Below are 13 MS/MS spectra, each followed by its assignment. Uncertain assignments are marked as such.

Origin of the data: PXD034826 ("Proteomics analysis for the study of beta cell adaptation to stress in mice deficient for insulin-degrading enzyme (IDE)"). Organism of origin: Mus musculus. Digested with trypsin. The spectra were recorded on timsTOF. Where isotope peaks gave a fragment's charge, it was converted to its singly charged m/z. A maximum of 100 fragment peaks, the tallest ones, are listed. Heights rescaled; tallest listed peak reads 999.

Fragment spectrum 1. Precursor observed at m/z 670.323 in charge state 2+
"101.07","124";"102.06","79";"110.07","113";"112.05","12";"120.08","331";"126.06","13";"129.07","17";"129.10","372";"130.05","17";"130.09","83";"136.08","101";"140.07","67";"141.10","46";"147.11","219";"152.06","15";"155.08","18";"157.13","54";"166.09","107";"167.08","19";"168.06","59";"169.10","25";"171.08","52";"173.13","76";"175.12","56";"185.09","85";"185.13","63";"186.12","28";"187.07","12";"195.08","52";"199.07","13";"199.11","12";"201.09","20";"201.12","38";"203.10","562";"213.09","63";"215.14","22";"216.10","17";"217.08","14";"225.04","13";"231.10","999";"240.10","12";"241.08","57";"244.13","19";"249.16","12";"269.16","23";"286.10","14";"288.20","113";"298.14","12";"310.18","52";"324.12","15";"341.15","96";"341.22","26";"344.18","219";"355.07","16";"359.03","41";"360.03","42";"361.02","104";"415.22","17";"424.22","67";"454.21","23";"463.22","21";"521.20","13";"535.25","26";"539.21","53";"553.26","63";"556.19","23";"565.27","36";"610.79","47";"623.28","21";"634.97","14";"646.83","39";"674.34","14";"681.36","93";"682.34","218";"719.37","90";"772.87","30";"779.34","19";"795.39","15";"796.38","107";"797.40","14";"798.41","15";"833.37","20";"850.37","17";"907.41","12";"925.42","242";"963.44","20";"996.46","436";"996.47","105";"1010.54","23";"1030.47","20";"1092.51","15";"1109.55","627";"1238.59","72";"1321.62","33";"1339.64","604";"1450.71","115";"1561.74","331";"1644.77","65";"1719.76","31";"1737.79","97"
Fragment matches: y1 +K = 147.11; y2 +Y = 310.18; y3 +N = 424.22; y4 +E = 553.26; y5 +K = 681.36; y6 +D = 796.38; y7 +E = 925.42; y7++ = 463.22; y8 +A = 996.46; y9 +L = 1109.55; y10 +E = 1238.59; b2 +TE = 231.10; b3 +L = 344.18; b4 +A = 415.22; b9 = 1030.47; y1-H2O = 129.10; y1-NH3 = 130.09; y4-H2O = 535.25; y7-H2O = 907.41; y7-H2O++ = 454.21; y9-NH3 = 1092.51; y10-H2O++ = 610.79; b2-H2O = 213.09; a2 = 203.10; prec = 1339.64; LA-CO internal = 157.13; LA internal = 185.13; AE internal = 201.09; DK internal = 244.13; Imm-E = 102.06; Imm-Y = 136.08
Candidates:
  TELAEDKENYK: almost certain

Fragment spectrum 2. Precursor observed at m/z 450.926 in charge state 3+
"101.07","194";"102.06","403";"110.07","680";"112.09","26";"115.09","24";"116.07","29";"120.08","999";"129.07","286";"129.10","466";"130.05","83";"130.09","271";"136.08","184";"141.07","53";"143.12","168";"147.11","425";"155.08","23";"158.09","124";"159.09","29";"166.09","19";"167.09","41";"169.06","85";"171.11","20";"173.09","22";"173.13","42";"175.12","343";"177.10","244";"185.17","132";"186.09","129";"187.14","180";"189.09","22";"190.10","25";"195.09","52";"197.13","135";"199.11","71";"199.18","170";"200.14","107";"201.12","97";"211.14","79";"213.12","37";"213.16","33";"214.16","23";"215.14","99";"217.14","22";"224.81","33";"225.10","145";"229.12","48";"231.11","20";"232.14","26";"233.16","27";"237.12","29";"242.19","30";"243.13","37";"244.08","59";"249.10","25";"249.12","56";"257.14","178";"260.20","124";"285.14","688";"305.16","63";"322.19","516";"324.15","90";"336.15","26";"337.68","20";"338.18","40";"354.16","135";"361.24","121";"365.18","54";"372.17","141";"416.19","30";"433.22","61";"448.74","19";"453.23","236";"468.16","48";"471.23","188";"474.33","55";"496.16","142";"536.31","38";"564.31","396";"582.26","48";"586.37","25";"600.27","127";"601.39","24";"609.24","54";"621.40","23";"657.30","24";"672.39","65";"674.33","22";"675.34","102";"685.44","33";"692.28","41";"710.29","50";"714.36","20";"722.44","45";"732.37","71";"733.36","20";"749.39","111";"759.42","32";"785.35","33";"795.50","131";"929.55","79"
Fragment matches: nothing assigned
Candidates: none found

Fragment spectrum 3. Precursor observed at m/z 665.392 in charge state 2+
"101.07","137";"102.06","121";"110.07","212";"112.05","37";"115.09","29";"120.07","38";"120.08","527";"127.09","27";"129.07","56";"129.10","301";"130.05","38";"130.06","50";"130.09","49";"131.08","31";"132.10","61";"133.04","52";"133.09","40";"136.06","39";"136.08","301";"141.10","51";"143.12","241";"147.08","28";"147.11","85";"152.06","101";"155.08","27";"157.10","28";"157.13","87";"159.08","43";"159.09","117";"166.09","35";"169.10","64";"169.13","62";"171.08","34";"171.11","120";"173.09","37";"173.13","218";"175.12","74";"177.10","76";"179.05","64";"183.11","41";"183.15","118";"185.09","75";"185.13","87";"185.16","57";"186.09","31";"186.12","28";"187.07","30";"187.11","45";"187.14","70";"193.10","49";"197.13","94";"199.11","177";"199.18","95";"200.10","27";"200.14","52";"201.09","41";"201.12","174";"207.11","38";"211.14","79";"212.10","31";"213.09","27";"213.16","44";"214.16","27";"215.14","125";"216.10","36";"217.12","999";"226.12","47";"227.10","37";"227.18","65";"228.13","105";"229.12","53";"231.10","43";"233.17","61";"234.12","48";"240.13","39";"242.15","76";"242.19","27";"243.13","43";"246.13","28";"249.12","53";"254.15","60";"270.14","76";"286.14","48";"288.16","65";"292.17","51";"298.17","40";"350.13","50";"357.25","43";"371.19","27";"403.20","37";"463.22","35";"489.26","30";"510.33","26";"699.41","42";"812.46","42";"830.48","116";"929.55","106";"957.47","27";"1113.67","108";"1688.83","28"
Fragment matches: y1 +T = 120.07; y2 +P = 217.12; y3 +A = 288.16; b7 = 830.48; b8 +V = 929.55; b10 +LA = 1113.67; y1-H2O = 102.06; y2-H2O = 199.11; y3-H2O = 270.14; b2-NH3 = 240.13; b3-NH3 = 403.20; b7-H2O = 812.46; PIS internal = 298.17; PISLV internal = 510.33; Imm-Q = 101.07; Imm-Y = 136.08
Candidates:
  KQYPISLVLAPT: more likely than not

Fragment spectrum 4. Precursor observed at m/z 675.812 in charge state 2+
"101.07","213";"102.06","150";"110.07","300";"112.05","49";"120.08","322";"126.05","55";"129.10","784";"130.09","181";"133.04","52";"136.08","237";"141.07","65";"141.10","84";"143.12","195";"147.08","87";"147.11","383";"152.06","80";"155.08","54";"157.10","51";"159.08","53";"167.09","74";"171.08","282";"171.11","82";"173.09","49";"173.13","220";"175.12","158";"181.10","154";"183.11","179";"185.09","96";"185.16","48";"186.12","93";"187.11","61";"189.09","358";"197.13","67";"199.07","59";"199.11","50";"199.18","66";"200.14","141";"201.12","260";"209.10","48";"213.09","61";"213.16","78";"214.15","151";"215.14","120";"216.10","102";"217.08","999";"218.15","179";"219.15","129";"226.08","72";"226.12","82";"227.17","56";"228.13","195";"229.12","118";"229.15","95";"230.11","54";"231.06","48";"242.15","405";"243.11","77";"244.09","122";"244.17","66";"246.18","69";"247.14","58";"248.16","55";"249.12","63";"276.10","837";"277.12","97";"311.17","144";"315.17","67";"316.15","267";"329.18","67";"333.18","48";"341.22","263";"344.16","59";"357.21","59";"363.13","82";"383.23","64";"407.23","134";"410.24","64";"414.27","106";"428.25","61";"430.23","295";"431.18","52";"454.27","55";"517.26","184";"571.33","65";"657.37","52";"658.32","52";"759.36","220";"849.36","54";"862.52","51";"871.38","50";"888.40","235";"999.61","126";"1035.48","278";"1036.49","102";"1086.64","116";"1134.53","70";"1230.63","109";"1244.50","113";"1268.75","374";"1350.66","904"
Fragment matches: y1 +K = 147.11; y2 +A = 218.15; y3 +D = 333.18; y4 +P = 430.23; y5 +S = 517.26; y7 +NQ = 759.36; y8 +E = 888.40; y9 +F = 1035.48; y10 +V = 1134.53; b2 +SE = 217.08; b3 +V = 316.15; y1-H2O = 129.10; y1-NH3 = 130.09; y2-H2O = 200.14; y2-NH3 = 201.12; y3-H2O = 315.17; y8-NH3 = 871.38; b2-H2O = 199.07; a2 = 189.09; Imm-Q = 101.07; Imm-E = 102.06; Imm-F = 120.08
Candidates:
  SEVFENQSPDAK: almost certain

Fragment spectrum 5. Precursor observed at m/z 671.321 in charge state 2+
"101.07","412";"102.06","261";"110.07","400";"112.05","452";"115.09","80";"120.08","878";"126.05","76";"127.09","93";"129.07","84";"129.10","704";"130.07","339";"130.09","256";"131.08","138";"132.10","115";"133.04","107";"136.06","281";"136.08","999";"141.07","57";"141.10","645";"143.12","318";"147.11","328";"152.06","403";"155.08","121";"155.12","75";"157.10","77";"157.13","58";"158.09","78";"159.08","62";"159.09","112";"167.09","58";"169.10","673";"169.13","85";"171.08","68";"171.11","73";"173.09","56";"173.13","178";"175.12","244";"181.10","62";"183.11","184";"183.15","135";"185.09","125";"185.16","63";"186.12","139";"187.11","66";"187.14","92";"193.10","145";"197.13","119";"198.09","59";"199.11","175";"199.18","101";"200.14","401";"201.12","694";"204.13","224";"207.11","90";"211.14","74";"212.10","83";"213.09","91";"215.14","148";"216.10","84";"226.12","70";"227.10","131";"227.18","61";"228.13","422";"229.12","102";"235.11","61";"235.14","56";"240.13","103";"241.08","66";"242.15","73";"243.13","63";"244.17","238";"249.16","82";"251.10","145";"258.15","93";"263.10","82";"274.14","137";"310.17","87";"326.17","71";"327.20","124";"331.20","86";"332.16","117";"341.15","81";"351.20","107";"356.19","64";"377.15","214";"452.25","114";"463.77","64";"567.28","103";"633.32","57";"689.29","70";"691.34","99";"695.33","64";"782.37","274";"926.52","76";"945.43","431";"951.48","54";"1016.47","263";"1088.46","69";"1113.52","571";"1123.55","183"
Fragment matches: nothing assigned
Candidates: unknown

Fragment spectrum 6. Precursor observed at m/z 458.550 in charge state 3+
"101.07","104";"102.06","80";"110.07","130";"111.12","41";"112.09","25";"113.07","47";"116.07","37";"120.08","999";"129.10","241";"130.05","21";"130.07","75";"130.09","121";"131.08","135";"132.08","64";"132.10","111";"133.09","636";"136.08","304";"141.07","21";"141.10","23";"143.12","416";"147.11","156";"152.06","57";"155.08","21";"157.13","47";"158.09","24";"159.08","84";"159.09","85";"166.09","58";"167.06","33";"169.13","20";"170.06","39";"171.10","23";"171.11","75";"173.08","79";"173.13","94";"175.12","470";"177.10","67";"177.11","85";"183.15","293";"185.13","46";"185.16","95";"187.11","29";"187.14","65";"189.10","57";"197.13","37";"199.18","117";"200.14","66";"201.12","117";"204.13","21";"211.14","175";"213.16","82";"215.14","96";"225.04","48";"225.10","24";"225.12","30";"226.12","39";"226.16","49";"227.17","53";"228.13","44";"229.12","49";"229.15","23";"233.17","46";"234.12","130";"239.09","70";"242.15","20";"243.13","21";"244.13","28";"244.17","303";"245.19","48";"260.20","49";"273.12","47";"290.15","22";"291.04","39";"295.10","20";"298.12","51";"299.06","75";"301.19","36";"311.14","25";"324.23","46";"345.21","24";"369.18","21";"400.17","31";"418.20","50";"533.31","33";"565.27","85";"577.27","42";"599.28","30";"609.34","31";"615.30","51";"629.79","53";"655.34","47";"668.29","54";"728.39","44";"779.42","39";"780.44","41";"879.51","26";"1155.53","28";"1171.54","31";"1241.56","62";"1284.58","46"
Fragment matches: y1 +R = 175.12; y2 +D = 290.15; y3 +Q = 418.20; y4 +F = 565.27; b2 +AS = 159.08; y1-NH3 = 158.09; y2-NH3 = 273.12; y10-H2O++ = 599.28; y11-H2O = 1284.58; b2-H2O = 141.07; a2 = 131.08; Imm-Q = 101.07; Imm-R-NH3 = 112.09; Imm-F = 120.08
Candidates:
  ASGIIDTLFQDR and a calcium ion in place of two protons (+37.947 Da), position not fixed by the fragments: about even

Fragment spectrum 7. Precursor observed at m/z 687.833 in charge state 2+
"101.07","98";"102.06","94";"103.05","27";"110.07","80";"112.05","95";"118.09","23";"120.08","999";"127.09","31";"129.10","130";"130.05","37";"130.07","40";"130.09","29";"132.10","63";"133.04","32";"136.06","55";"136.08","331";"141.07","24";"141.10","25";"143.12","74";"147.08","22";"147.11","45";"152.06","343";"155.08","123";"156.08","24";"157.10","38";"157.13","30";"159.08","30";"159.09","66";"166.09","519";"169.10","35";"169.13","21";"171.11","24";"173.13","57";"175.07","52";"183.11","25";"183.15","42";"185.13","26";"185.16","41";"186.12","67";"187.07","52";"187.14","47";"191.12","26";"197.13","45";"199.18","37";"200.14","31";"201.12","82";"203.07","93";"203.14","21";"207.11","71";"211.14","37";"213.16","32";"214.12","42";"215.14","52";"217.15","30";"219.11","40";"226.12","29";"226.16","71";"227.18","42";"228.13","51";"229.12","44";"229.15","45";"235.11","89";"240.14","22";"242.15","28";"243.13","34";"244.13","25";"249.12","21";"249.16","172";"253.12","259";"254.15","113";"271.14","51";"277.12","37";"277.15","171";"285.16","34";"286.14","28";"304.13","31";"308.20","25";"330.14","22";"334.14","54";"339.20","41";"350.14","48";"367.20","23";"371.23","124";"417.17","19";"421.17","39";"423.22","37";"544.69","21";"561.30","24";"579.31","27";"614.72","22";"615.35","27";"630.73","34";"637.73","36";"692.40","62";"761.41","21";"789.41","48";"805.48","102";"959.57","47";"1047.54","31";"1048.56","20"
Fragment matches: y1 +F = 166.09; y2 +S = 253.12; b2 +YL = 277.15; b5 +LNG = 561.30; b7 +VE = 789.41; y2-H2O = 235.11; y3-H2O = 350.14; y4-H2O = 421.17; a2 = 249.16; a7 = 761.41; NGV internal = 271.14; LNG internal = 285.16; GVE internal = 286.14; FAD internal = 334.14; Imm-E = 102.06; Imm-F = 120.08; Imm-Y = 136.08
Candidates:
  YLLNGVEFADSF: more likely than not

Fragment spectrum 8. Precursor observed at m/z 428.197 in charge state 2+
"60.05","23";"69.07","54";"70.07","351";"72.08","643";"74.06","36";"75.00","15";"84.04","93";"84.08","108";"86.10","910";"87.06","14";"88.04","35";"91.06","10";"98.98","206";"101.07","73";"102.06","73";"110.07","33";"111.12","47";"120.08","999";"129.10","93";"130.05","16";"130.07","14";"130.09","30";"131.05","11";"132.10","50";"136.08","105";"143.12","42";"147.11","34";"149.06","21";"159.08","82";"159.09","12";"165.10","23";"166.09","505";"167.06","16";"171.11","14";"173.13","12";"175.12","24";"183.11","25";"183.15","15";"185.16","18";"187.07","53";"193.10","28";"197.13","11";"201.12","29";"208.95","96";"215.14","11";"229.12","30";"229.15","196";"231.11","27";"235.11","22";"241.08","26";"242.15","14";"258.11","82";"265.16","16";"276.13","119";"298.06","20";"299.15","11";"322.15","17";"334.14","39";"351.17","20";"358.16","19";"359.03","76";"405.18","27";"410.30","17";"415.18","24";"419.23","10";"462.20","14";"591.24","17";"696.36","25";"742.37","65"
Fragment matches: y1 +F = 166.09; y2 +V = 265.16; b2 +DA = 187.07; b3 +F = 334.14; b4 +Q = 462.20; b5 +E = 591.24; a1 = 88.04; a2 = 159.08; FQE internal = 405.18; Imm-V = 72.08; Imm-E-H2O = 84.04; Imm-Q = 101.07; Imm-E = 102.06; Imm-F = 120.08
Candidates:
  DAFQEVF: about even

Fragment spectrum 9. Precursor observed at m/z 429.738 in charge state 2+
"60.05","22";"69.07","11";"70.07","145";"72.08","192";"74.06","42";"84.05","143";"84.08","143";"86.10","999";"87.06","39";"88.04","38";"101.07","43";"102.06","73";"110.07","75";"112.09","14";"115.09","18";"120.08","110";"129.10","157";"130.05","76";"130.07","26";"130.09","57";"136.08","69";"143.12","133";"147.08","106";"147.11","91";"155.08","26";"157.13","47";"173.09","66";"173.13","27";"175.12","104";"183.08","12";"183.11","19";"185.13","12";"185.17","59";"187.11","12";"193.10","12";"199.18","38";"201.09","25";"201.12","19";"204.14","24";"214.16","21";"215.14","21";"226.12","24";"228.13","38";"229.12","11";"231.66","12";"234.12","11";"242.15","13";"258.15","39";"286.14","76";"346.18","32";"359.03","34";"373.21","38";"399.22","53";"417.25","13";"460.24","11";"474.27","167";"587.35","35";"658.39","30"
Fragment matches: y1 +K = 147.11; y4 +QAQ = 474.27; y5 +L = 587.35; y6 +A = 658.39; b2 +EA = 201.09; y1-H2O = 129.10; y1-NH3 = 130.09; y2-NH3 = 258.15; b2-H2O = 183.08; a1 = 102.06; a2 = 173.09; Imm-E-H2O = 84.05; Imm-K-NH3 = 84.08; Imm-L/I = 86.10; Imm-Q = 101.07
Candidates:
  EAALQAQK: about even

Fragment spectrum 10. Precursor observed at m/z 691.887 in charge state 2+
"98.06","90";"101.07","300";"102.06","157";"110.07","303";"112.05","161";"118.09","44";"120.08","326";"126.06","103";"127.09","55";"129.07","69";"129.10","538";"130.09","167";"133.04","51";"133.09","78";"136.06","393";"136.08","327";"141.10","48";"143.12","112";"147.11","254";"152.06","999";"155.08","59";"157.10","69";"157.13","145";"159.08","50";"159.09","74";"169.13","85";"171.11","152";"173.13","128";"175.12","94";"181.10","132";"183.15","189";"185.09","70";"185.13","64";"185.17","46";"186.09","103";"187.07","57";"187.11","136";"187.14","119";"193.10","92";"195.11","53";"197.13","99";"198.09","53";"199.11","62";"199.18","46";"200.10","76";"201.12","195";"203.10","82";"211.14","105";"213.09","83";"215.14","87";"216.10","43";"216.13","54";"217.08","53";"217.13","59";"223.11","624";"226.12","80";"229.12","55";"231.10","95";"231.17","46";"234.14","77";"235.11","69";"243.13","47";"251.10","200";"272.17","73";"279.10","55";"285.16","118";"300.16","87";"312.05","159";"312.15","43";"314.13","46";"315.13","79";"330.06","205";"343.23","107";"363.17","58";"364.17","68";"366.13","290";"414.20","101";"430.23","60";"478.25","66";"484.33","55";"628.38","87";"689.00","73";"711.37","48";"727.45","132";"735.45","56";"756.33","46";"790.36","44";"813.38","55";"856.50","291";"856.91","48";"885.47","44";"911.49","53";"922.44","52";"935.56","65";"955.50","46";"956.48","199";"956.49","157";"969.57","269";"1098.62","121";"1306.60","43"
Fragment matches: y6 = 628.38; y7 +V = 727.45; y8 +E = 856.50; y9 +I = 969.57; y10 +E = 1098.62; b2 +VG = 157.10; b3 +Q = 285.16; b4 +E = 414.20; b8 = 911.49; y2-H2O = 187.11; a2 = 129.10; Imm-Q = 101.07; Imm-E = 102.06
Candidates:
  VGQEIEVRPGIVS: highly likely

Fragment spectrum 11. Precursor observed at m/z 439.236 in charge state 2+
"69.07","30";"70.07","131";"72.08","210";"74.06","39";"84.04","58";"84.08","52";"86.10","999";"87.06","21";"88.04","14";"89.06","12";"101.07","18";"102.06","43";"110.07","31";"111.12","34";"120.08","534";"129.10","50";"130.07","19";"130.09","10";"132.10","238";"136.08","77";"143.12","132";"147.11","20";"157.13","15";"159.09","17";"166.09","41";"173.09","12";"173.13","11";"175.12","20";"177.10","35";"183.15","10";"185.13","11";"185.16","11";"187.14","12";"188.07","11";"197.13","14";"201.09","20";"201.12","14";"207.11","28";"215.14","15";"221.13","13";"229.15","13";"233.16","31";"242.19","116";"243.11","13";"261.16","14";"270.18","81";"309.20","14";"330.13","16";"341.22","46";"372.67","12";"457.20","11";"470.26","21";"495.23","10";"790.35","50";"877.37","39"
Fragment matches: nothing assigned
Candidates: no peptide assigned

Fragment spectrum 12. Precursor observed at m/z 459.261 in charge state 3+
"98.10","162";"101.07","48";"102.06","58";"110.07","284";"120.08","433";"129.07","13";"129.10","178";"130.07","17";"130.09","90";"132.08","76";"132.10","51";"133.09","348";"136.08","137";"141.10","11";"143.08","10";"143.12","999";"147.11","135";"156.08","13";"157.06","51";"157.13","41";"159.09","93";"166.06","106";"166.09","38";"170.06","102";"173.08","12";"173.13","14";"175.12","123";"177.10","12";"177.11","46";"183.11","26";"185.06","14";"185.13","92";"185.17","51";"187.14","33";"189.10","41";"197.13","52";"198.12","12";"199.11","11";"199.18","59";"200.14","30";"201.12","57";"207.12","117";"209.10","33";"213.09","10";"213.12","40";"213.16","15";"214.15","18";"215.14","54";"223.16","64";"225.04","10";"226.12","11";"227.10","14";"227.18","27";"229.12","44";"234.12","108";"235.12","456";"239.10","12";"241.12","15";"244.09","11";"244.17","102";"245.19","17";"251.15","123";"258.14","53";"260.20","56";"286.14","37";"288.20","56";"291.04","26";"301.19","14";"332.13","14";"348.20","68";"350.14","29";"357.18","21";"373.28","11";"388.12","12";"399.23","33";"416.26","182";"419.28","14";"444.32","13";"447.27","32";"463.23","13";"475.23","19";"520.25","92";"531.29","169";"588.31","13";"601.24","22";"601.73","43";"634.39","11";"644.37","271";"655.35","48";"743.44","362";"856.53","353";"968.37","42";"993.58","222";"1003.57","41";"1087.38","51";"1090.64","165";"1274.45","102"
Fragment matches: y1 +R = 175.12; y2 +L = 288.20; y3 +Q = 416.26; y4 +D = 531.29; y5 +L = 644.37; y6 +V = 743.44; y7 +L = 856.53; y8 +H = 993.58; y9 +P = 1090.64; b2 +(cam)-LD = 286.14; b4 +PH = 520.25; y3-NH3 = 399.23; a1 = 143.12; a2 = 258.14; LV-CO internal = 185.17; LD-CO internal = 201.12; PH-CO internal = 207.12; DP internal = 213.09; LV internal = 213.16; HL-CO internal = 223.16; LD internal = 229.12; PH internal = 235.12; DQ internal = 244.09; HL internal = 251.15; PHL internal = 348.20; DPH internal = 350.14; LDQ internal = 357.18; PHLV internal = 447.27; DPHL internal = 463.23; Imm-Q = 101.07; Imm-H = 110.07
Candidates:
  (cam)-LDPHLVLDQLR: more likely than not
  LD(cam)PHLVLDQLR: less likely

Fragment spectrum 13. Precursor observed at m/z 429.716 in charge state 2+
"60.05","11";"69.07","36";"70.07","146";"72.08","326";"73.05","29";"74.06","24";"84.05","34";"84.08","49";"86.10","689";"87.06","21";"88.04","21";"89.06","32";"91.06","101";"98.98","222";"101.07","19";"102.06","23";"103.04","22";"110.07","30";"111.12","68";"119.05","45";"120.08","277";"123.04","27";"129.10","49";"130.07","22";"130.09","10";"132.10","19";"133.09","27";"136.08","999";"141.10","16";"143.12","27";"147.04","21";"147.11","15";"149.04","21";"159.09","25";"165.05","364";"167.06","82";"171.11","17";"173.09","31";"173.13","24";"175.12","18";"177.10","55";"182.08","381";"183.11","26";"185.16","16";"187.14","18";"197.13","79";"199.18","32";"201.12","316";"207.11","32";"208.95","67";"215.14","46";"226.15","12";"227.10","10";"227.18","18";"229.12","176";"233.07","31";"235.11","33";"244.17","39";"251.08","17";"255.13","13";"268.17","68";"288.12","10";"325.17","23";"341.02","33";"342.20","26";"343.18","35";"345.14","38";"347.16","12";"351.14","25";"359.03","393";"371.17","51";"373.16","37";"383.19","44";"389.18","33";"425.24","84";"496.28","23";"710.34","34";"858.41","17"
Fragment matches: nothing assigned
Candidates: unassigned